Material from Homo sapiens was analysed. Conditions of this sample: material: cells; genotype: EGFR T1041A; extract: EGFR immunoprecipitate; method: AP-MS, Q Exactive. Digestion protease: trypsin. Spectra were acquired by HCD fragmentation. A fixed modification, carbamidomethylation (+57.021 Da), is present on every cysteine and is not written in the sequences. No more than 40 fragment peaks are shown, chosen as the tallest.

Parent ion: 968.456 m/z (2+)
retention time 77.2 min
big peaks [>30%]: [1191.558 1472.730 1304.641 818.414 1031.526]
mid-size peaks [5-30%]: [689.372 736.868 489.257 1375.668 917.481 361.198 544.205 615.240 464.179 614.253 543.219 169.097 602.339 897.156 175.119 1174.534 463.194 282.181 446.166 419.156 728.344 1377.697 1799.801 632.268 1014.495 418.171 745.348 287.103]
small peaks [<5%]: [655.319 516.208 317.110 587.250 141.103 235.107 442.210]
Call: FSN[Deamidated]NPALCNVESIQWR, 70%; alternatively FSNN[Deamidated]PALCNVESIQWR, 25%
Positional isomers that this scan does not fully resolve.
Protein: Epidermal growth factor receptor (EGFR, P00533) | Location: 150-165 | Precursor neutral mass: 1934.897 Da
Assignments (first sequence): int(PA-28) 141.103, int(PA) 169.097, y1 175.119, b2 235.107, int(PAL) 282.181, int(SN[Deamidated]N) 317.110, y2 361.198, int(PALC) 442.210, b4-18 446.166, b4 464.179, y3 489.257, b5-18 543.219, b5-17 544.205, y4 602.339, b6-18 614.253, b6-17 615.240, b6 632.268, int(PALCNV) 655.319, y5 689.372, y12(2+) 736.868, b7 745.348, y6 818.414, y7 917.481, y8-17 1014.495, y8 1031.526, y9-17 1174.534, y9 1191.558, y10 1304.641, y11 1375.668, y12 1472.730